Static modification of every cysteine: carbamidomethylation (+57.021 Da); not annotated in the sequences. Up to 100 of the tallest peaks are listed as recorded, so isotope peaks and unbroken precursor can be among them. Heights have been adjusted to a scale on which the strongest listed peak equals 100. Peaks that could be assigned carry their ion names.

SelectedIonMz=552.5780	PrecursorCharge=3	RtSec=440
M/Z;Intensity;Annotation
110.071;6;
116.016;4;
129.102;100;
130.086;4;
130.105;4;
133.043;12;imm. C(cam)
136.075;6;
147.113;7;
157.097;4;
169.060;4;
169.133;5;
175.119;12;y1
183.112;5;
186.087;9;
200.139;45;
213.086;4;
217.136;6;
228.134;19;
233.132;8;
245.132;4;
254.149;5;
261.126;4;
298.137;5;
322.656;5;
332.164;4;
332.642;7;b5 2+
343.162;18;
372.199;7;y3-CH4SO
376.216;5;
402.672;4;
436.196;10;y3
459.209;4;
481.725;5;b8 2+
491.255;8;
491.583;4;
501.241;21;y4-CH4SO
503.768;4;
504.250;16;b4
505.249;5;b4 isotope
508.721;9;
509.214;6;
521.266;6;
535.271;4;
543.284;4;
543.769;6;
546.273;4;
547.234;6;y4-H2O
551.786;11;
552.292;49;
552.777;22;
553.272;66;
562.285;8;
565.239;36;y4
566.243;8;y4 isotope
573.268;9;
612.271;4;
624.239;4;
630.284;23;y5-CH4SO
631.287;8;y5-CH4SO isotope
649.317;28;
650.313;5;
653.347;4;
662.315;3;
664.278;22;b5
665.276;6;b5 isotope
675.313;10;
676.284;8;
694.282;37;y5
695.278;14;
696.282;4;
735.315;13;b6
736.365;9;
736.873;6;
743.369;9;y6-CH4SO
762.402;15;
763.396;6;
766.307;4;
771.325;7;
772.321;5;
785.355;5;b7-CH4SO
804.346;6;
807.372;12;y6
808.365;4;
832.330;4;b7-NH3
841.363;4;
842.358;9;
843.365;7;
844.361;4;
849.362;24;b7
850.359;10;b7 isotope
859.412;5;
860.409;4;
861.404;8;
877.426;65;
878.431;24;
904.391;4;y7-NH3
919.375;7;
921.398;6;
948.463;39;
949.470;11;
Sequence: KM(ox)EVCANLEENM(ox)R
Probability correct: 0.99
Mods: oxidation on M2 and oxidation on M12 | Elemental formula: C64H110N20O25S3 | Precursor mass error: +0.5 ppm | Share of listed intensity explained: 27% | Backbone bonds with an ion: 8 of 12 | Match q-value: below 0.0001 | Residues the ladder does not order: K1-V4, N11-M12

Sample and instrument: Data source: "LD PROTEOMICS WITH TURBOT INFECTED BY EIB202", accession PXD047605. The sample comes from Scophthalmus maximus. Sample details: material: liver lipid droplets; time: 48 hours post-injection; treatment: PBS injection (control). Protein digestion was performed with trypsin. These are HCD spectra acquired on Q Exactive HF.